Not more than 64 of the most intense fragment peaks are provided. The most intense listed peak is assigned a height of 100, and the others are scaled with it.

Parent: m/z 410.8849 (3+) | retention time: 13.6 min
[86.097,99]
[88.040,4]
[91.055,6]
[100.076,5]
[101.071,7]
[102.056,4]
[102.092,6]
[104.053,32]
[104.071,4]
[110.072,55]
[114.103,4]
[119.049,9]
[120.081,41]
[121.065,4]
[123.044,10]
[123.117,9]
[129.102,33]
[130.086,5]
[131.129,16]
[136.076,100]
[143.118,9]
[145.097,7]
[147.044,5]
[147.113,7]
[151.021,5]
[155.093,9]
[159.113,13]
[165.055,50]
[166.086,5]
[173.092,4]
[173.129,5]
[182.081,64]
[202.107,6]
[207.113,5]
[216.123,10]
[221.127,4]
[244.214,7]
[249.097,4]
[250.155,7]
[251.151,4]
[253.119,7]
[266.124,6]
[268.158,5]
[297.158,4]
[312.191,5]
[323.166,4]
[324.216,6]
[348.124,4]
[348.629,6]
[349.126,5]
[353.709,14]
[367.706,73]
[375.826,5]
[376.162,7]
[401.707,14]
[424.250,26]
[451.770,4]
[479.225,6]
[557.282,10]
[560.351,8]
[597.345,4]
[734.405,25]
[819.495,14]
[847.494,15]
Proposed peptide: HQLRAQIMAY
Match confidence: 99%
Mods: none; Molecular formula: C54H87N17O14S; Calculated mass: 1229.6339 Da; Precursor error: -0.8 ppm; Intensity explained: 55%; Cleavages seen: 6 of 9; Species: Homo sapiens
Identified fragments: {"y1+": 182.081, "y2+": 253.119, "b2+": 266.124, "b4++": 268.158, "b6+": 734.405, "b6++": 367.706, "b7+": 847.494, "b7++": 424.250, "b2-NH3+": 249.097, "a7+": 819.495, "imm. L/I": 86.097, "imm. Q": 101.071, "imm. M": 104.053, "imm. H": 110.072, "imm. Y": 136.076}

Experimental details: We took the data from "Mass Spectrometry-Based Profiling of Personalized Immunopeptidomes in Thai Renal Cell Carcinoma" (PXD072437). Sample source (organism): Homo sapiens. Sample conditions: material: kidney tumour tissue; clinical group: renal cell carcinoma; extract: HLA class I immunopeptides (W6/32 immunoprecipitation); fraction: 2. Was there a digestion step? No, the peptides were measured without protease treatment. Acquisition was done on Q Exactive HF.